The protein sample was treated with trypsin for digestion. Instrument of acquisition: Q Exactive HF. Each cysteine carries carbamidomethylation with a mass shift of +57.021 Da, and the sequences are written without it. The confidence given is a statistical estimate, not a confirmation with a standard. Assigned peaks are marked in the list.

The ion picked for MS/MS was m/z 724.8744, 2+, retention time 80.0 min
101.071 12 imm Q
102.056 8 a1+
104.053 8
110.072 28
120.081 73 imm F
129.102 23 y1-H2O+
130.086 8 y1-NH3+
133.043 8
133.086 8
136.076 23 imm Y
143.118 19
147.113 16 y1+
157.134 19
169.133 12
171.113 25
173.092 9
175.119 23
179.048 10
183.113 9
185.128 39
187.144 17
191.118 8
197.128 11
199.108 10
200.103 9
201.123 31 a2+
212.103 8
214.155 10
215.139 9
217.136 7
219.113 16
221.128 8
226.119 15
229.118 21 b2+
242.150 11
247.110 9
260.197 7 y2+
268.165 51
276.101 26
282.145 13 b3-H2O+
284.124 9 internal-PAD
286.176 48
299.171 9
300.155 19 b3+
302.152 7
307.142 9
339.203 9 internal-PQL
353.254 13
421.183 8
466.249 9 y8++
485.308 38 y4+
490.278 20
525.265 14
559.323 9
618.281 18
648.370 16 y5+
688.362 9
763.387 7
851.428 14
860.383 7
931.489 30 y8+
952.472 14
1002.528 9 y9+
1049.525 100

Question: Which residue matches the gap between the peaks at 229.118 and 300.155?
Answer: The gap equals 71.037 and corresponds to alanine (A), which has a residue mass of 71.037.

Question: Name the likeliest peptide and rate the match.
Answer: EVAFAPADYPQLK (almost certain)

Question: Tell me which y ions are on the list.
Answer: y1, y2, y4, y5, y8 and y9.

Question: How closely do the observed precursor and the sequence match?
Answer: The error is -0.3 ppm, given a calculated m/z of 724.8746.